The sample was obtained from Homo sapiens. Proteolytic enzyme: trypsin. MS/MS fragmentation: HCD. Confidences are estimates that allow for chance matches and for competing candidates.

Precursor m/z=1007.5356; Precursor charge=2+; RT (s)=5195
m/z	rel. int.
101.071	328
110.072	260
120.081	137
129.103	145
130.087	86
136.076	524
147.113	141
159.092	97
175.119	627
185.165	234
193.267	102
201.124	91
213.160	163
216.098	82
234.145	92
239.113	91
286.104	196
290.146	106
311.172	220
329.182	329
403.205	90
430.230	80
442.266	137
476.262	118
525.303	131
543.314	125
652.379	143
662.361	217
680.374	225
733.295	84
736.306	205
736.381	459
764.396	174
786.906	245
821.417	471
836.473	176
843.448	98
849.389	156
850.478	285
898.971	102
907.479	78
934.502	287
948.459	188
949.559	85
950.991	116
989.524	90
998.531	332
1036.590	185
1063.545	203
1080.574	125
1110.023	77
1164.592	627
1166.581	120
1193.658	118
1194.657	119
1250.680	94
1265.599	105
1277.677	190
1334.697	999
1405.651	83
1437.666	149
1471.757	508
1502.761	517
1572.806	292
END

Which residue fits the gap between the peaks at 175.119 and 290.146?
A gap of 115.027 fits aspartate (D), residue mass 115.027.

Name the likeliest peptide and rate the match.
1. LSQLTHGITELGPYTLDR (confidence 99%)

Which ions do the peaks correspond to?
{"175.119": "y1", "290.146": "y2", "764.396": "y6", "821.417": "y7", "934.502": "y8", "1063.545": "y9", "1164.592": "y10", "1277.677": "y11", "1334.697": "y12", "1471.757": "y13", "736.381": "y13^2", "1572.806": "y14", "786.906": "y14^2", "843.448": "y15^2", "907.479": "y16^2", "950.991": "y17^2", "201.124": "b2", "329.182": "b3", "442.266": "b4", "543.314": "b5", "680.374": "b6", "850.478": "b8", "1080.574": "b10", "1193.658": "b11", "1250.680": "b12", "898.971": "y16-NH3^2", "311.172": "b3-H2O", "525.303": "b5-H2O", "662.361": "b6-H2O", "652.379": "a6", "998.531": "parent-H2O^2", "216.098": "int SQ", "239.113": "int TH", "430.230": "int SQLT", "101.071": "immonium Q", "110.072": "immonium H", "136.076": "immonium Y", "1194.657": "b11 M+1"}

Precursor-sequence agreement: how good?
+1.8 ppm, based on a calculated m/z of 1007.5338.

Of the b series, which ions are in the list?
b2, b3, b4, b5, b6, b8, b10, b11 and b12.

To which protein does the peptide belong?
Mucin-16 (MUC16, Q8WXI7), residues 13415 to 13432.

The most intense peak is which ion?
m/z 1334.697 is identified as y12, representing the last 12 residues (GITELGPYTLDR), charge 1+.